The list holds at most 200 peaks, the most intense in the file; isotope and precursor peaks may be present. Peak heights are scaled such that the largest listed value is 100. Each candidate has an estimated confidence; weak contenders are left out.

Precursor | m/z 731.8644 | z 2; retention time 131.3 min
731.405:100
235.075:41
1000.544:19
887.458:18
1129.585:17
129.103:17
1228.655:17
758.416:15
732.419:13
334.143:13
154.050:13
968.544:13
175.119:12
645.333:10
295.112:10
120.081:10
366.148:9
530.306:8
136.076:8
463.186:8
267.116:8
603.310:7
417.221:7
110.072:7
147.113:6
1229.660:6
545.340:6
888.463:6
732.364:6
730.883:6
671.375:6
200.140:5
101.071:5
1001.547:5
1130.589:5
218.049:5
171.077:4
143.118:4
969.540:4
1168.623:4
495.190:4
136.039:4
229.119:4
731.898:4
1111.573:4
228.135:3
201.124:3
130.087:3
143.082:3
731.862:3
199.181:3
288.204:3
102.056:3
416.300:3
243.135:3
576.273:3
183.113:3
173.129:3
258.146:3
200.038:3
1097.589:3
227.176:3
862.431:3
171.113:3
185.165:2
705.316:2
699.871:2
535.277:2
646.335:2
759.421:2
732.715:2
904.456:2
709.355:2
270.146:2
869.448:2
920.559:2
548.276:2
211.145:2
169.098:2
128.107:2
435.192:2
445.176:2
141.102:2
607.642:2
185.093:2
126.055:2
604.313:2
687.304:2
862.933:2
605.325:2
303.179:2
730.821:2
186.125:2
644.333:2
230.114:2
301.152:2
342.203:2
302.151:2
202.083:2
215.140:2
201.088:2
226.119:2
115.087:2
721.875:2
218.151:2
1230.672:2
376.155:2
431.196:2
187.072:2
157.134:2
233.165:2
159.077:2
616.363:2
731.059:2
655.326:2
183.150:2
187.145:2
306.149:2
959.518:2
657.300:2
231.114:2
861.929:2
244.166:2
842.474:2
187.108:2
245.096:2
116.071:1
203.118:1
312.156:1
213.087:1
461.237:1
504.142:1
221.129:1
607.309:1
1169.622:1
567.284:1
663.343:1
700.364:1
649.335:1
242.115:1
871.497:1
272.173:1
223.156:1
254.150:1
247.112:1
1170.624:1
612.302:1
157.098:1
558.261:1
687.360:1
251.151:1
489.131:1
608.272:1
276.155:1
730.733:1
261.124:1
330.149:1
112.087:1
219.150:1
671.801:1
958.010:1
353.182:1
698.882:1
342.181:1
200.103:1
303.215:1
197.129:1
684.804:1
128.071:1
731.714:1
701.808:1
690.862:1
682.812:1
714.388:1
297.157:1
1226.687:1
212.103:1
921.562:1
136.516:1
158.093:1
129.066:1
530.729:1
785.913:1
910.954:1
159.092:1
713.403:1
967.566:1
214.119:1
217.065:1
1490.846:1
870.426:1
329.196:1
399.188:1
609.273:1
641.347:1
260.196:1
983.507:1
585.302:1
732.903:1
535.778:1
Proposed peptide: SM(ox)VELELDINQR
Match confidence: almost certain
PTMs: oxidation on M2
Precursor mass error: +0.6 ppm
Matched intensity: 38%
Bonds covered: 10 of 11
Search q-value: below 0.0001
Protein match: Ubiquitin carboxyl-terminal hydrolase (Usp5, Q9VZU7)
Position in protein: 298-309
Species: Drosophila melanogaster
Observed mass: 1461.714 Da
Residues the ladder does not order: S1-M2
Annotated peaks: y1 175.119, y2 303.179, y3 417.221, y4 530.306, y5 645.333, y6 758.416, y7 887.458, y8 1000.544, y9 1129.585, y10 1228.655, b2 235.075, b3 334.143, b4 463.186, b5 576.273, b6 705.316, y1-NH3 158.093, y7-H2O 869.448, y7-NH3 870.426, y9-H2O 1111.573, b2-CH4SO 171.077, b2-H2O 217.065, b3-CH4SO 270.146, b4-CH4SO 399.188, b4-H2O 445.176, b5-H2O 558.261, b6-H2O 687.304, a3 306.149, a4 435.192, a5 548.276, precursor-CH4SO++ 699.871, precursor++ 731.862, int IN-CO 200.140, int VE-CO 201.124, int EL-CO 215.140, int IN 228.135, int VE 229.119, int EL 243.135, int M(ox)V 247.112, int VEL 342.203, int M(ox)VE 376.155, Imm-Q 101.071, Imm-E 102.056, Imm-R-NH3 112.087, y5 M+1 646.335, y6 M+1 759.421, y7 M+1 888.463, y8 M+1 1001.547, y9 M+1 1130.589, y10 M+1 1229.660, y10 M+2 1230.672

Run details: Organism of origin: Drosophila melanogaster. Sample conditions: strain: S2R+; material: cells; genotype: control knockdown (lacZ dsRNA). Enzyme: trypsin. MS instrument: Q Exactive Plus | fragmentation: HCD.